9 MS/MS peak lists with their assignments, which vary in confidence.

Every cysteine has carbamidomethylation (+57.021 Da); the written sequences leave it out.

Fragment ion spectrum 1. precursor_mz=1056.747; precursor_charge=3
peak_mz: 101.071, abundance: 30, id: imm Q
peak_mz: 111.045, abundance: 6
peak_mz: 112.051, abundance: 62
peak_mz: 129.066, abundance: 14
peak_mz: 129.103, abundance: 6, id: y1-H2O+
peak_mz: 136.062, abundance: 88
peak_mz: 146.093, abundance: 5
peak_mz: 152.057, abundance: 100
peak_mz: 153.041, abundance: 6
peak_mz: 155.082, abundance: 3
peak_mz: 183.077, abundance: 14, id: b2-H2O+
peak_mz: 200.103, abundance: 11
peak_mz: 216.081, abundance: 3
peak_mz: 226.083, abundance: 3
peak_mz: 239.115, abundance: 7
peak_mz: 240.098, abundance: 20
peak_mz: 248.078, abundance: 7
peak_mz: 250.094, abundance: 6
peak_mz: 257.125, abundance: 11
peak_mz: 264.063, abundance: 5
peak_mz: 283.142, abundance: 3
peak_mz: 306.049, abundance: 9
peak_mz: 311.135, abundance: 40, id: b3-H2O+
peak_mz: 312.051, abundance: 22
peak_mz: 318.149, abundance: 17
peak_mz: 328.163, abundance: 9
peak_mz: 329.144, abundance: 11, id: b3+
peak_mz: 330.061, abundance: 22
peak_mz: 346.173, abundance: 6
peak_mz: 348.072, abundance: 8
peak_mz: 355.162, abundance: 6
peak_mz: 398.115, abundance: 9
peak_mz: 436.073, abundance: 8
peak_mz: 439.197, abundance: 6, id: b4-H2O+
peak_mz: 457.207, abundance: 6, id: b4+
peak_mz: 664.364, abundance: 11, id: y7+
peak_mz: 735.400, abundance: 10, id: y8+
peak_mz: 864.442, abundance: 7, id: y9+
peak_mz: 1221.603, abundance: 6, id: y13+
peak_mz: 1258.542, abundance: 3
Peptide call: EAQQPAADES(+79.97)GS(+79.97)EDEGADGTAQEAGSGSTKK
Conf.: tentative
Other possibilities: -

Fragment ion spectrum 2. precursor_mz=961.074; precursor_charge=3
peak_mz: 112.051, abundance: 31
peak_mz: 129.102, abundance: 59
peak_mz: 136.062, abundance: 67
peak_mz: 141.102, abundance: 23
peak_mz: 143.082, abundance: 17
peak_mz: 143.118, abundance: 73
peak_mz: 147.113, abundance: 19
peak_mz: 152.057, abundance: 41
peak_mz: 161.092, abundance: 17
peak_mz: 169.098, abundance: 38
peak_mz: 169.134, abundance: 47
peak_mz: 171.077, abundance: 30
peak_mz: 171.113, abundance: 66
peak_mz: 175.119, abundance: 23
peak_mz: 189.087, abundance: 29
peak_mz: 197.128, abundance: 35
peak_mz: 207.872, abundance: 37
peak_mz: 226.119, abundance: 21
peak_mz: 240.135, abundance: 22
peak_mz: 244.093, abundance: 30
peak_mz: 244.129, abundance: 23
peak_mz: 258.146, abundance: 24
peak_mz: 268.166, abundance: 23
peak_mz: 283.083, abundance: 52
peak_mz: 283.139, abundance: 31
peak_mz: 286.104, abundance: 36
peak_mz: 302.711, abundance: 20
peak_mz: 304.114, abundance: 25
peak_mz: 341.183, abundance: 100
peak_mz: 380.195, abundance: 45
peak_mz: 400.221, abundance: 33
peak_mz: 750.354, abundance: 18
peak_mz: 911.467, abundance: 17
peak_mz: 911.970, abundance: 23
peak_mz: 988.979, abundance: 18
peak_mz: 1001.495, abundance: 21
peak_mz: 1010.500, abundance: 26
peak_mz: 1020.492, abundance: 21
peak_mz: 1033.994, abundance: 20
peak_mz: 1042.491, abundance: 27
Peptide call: unassigned

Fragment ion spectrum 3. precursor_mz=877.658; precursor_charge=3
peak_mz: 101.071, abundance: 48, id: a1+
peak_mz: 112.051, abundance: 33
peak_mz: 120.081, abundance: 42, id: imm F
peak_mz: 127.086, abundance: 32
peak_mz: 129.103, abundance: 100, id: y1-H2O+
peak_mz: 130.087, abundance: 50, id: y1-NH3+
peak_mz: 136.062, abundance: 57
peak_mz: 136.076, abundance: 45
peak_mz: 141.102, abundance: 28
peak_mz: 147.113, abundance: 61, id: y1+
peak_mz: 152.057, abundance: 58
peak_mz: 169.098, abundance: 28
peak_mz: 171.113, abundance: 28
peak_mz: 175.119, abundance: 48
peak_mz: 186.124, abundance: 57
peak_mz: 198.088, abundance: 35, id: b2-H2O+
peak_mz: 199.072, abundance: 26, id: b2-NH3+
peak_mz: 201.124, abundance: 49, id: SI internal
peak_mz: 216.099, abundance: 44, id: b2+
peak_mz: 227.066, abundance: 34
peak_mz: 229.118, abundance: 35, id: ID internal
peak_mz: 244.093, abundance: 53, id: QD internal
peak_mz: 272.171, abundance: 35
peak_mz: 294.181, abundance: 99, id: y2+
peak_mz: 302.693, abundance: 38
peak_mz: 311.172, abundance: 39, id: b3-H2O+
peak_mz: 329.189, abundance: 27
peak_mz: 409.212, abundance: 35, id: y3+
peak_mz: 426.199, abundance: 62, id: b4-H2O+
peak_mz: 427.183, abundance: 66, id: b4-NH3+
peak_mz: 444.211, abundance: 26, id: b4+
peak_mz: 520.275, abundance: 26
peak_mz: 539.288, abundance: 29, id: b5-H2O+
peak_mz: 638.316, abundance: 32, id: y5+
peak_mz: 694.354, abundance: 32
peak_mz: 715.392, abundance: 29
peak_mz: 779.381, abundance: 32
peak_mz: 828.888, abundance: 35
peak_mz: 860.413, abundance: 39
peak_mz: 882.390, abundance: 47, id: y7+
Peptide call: QSIDIQDQDDAS(+79.97)S(+79.97)GEDETQDFK
Conf.: good
Other possibilities: -

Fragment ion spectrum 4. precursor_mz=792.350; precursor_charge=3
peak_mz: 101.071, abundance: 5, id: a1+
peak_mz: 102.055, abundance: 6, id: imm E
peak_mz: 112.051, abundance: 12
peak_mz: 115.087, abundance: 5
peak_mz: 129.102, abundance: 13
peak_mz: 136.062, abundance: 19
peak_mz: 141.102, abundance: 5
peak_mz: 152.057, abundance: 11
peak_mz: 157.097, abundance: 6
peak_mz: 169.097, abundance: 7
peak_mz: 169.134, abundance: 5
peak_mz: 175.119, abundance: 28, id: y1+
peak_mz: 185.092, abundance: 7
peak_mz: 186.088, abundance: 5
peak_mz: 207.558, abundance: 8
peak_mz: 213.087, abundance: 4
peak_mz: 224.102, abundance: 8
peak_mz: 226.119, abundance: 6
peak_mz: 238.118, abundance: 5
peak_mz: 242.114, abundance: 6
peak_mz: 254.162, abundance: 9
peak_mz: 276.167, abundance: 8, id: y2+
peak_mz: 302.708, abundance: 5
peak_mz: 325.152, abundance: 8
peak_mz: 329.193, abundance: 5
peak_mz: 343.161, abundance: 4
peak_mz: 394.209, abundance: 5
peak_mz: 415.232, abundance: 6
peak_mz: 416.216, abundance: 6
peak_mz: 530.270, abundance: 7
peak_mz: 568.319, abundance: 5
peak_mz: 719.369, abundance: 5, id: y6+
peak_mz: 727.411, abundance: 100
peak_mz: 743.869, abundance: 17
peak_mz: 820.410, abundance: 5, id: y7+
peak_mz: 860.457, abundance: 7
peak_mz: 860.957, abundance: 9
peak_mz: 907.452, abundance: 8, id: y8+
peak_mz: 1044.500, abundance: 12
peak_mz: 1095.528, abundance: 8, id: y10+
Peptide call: QNT(+79.97)LDGQVDGTASTSTNSIETR
Conf.: tentative
Other possibilities: QNTLDGQVDGT(+79.97)ASTSTNSIETR, speculative
These differ only in where the modification sits.

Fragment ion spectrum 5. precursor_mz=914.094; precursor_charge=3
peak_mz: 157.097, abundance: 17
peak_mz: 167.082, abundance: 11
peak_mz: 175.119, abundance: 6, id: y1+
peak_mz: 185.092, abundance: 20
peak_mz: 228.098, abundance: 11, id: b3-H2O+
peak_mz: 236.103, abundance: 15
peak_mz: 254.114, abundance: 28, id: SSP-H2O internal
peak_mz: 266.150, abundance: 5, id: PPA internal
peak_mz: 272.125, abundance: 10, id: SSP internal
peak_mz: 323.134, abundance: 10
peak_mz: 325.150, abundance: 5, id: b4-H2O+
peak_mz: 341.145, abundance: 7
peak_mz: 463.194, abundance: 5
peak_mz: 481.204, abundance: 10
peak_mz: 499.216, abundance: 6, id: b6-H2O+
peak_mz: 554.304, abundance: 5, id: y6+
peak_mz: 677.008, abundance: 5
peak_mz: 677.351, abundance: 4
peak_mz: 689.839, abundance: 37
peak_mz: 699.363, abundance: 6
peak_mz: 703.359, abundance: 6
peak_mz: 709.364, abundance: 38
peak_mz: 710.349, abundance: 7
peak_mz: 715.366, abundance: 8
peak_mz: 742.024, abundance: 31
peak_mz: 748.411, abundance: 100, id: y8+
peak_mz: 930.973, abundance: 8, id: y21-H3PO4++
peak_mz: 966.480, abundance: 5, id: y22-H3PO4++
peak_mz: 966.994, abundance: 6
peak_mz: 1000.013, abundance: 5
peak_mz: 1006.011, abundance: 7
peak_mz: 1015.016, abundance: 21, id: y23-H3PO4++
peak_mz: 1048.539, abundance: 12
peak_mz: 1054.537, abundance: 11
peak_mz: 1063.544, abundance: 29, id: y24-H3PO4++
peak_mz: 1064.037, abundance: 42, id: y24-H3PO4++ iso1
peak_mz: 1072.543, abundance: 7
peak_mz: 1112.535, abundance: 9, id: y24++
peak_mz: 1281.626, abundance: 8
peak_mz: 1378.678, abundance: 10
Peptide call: ASSPSSPPAGGSTGVSSARPSS(+79.97)PPPPGGAR
Conf.: speculative
Other possibilities: ASSPSSPPAGGSTGVSSARPS(+79.97)SPPPPGGAR, speculative; ASSPSSPPAGGSTGVS(+79.97)SARPSSPPPPGGAR, speculative; ASSPSSPPAGGSTGVSS(+79.97)ARPSSPPPPGGAR, speculative
These differ only in where the modification sits.

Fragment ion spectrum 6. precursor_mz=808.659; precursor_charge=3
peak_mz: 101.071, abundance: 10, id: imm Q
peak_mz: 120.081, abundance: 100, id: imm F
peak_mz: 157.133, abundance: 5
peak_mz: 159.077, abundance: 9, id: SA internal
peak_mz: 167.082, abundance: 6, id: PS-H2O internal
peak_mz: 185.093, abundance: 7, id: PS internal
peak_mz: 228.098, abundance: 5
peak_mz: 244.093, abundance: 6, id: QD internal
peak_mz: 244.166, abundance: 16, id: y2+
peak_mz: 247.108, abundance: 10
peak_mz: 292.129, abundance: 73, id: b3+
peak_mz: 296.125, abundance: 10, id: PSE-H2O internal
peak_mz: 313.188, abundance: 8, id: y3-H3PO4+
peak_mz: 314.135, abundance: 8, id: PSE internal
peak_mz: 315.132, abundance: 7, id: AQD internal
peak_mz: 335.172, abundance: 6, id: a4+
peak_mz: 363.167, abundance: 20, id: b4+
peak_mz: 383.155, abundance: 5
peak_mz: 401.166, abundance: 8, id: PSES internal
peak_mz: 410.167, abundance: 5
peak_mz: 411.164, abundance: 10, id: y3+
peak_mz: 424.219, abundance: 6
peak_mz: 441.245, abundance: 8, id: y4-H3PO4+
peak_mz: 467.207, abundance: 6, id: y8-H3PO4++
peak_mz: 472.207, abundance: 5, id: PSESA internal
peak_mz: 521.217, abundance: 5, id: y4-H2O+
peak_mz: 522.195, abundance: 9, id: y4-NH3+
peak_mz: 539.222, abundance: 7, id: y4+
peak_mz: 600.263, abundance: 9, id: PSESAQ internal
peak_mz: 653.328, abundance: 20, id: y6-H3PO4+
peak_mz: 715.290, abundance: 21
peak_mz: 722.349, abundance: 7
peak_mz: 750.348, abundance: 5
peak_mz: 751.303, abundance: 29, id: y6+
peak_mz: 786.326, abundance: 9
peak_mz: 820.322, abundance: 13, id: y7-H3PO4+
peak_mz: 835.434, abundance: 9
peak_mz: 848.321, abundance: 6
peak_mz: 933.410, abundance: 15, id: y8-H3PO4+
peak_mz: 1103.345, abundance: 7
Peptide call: SGFAPSESAQDASSALS(+79.97)PDQS(+79.97)PK
Conf.: good
Other possibilities: -

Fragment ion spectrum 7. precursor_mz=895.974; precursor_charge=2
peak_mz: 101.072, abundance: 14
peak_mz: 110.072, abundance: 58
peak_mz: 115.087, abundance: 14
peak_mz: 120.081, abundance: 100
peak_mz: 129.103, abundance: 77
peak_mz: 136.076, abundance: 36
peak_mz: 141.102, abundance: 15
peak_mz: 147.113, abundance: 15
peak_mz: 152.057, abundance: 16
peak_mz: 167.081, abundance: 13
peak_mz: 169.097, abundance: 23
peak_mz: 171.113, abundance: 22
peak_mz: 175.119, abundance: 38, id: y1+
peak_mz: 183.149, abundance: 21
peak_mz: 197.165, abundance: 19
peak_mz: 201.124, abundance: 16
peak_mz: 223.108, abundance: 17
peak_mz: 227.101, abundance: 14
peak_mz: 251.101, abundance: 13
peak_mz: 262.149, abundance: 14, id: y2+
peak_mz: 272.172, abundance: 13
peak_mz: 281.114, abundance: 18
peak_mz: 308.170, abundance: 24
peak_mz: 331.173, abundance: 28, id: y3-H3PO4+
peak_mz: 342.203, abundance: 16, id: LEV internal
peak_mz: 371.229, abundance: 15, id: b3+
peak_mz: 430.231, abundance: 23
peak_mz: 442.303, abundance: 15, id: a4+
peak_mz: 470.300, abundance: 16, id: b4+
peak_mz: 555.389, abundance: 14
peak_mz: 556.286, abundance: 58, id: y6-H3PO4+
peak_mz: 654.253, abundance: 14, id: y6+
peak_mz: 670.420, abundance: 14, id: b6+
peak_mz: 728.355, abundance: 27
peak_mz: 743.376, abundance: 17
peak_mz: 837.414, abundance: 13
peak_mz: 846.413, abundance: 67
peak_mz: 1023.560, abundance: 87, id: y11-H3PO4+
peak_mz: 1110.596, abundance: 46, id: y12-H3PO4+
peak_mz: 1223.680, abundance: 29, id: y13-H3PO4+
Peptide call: KLEVLSPGLTVPGAS(+79.97)SR
Conf.: tentative
Other possibilities: KLEVLSPGLTVPGASS(+79.97)R, speculative
These differ only in where the modification sits.

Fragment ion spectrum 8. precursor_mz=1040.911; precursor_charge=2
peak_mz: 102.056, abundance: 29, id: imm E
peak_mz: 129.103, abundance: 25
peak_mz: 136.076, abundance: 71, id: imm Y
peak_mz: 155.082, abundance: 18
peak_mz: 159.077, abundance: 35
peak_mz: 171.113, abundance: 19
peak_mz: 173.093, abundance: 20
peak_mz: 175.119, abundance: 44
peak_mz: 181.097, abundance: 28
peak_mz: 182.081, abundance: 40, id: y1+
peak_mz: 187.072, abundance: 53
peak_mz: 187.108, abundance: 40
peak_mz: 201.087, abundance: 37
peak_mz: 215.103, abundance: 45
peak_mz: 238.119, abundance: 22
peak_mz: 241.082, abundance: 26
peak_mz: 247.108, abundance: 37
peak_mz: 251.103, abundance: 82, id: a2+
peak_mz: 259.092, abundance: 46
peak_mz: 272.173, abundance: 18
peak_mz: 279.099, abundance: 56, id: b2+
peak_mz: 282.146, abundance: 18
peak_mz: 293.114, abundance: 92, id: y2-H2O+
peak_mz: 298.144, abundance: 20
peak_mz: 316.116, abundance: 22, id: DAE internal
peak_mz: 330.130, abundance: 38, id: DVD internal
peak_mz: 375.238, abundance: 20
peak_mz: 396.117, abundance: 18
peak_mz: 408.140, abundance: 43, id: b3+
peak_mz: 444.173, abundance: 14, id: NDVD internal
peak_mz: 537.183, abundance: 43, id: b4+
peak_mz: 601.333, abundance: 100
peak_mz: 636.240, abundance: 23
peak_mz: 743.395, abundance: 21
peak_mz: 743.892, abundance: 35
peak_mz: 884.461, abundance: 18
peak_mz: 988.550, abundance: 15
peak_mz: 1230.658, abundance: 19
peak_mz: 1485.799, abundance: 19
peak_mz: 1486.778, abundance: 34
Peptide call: DYEEVAGDYNDVDVDAEY
Conf.: good
Other possibilities: -

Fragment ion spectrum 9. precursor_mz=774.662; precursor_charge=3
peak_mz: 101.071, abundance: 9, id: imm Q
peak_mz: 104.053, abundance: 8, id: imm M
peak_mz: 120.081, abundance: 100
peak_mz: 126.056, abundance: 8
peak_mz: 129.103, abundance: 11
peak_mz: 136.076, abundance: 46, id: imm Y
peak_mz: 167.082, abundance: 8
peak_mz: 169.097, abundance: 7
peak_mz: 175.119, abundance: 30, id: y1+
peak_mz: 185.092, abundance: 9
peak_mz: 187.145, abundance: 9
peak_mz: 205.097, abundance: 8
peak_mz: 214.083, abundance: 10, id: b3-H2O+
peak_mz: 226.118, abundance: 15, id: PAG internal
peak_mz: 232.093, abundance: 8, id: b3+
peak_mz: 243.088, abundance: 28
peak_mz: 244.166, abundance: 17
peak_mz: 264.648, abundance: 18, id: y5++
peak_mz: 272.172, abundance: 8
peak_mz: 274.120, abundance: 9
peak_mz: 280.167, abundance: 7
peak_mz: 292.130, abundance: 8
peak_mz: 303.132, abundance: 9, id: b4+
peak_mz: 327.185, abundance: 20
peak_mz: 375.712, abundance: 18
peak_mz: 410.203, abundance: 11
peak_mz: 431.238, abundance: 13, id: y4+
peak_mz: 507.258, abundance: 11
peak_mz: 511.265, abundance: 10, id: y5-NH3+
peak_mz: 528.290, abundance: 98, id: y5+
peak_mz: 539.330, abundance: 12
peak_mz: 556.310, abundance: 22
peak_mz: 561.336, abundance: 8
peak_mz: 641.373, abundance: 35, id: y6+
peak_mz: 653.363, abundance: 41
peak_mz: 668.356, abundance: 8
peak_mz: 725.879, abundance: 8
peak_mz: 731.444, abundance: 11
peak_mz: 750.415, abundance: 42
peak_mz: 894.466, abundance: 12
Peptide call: SSGAST(+79.97)PNYGMDYGNVLPAGQR
Conf.: speculative
Other possibilities: SSGASTPNYGMDY(+79.97)GNVLPAGQR, speculative; SSGAS(+79.97)TPNYGMDYGNVLPAGQR, speculative; SSGASTPNY(+79.97)GMDYGNVLPAGQR, speculative
These differ only in where the modification sits.

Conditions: In terms of species, the sample is from Neurospora crassa. The digestion used trypsin. Analysis was carried out on Q Exactive.